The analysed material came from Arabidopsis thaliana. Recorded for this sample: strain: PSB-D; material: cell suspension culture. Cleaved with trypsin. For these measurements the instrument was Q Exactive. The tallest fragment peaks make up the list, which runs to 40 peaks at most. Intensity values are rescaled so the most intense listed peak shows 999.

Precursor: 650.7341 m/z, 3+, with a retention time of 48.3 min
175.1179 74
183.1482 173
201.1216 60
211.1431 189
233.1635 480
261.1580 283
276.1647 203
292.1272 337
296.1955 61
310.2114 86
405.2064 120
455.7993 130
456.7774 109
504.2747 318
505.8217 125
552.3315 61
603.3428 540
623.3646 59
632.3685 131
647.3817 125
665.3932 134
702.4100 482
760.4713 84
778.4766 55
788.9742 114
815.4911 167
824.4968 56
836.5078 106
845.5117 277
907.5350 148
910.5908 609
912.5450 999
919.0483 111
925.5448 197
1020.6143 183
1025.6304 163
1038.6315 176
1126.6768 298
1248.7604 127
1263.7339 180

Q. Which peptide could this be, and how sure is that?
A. LFLSILHTIPLVVVETR
ID confidence: high

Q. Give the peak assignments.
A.
y8: 912.5450
y5: 603.3428
y6: 702.4100
a2: 233.1635
y4: 504.2747
y10: 1126.6768
b2: 261.1580
y15²⁺: 845.5117
y2: 276.1647
b8: 925.5448
int(IP): 211.1431
b9-H2O: 1020.6143
y11: 1263.7339
b9: 1038.6315
int(IP-CO): 183.1482
y7: 815.4911
y9: 1025.6304
b8-H2O: 907.5350
y11²⁺: 632.3685
b11: 1248.7604
y3: 405.2064
y14²⁺: 788.9742
y16²⁺: 919.0483
y8²⁺: 456.7774
y15-H2O²⁺: 836.5078
int(PLV): 310.2114
y1: 175.1179
int(LS): 201.1216
y11-H2O²⁺: 623.3646
b7: 824.4968

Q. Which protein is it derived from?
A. Coatomer subunit alpha-1 (At1g62020, Q94A40), residues 1024 to 1040 (other genes whose proteins hold it: 2).

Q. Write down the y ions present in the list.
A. y1, y2, y3, y4, y5, y6, y7, y8, y9, y10, y11, y14, y15 and y16.

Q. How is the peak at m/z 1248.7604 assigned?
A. What appears at m/z 1248.7604 is b11, namely the first 11 residues (LFLSILHTIPL), charge 1+.

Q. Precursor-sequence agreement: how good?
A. Taking 650.7311 as the calculated m/z, the error equals +4.7 ppm.